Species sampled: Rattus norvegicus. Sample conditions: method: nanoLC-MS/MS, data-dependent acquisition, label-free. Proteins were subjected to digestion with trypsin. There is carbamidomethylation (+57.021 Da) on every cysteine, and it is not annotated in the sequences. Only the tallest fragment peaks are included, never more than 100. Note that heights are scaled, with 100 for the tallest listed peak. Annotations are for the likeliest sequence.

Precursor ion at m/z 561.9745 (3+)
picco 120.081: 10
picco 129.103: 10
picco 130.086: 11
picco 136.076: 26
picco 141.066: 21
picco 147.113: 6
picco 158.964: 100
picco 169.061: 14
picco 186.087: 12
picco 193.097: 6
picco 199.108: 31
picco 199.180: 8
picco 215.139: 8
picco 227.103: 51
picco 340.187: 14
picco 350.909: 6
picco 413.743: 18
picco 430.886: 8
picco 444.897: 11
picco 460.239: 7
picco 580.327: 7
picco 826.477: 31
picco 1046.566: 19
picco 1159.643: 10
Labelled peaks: {"y1": 147.113, "y4": 460.239, "y7": 826.477, "y7++": 413.743, "y9": 1046.566, "y10": 1159.643, "y10++": 580.327, "b2": 186.087, "y1-H2O": 129.103, "y1-NH3": 130.086, "b2-NH3": 169.061, "internal-PEI": 340.187, "imm(Y)": 136.076}
Putative peptide: ANPEILGYPLRPSEK
ID confidence: high
Mods: none
Precursor mass error: +1.5 ppm
Intensity explained: 42%
Protein: Amine oxidase (Lao1, A6JZK6)
Species: Rattus norvegicus
Measured neutral mass: 1682.902 Da
Residues the ladder does not order: A1-N2, P3-I5, G7-Y8, P9-R11, P12-E14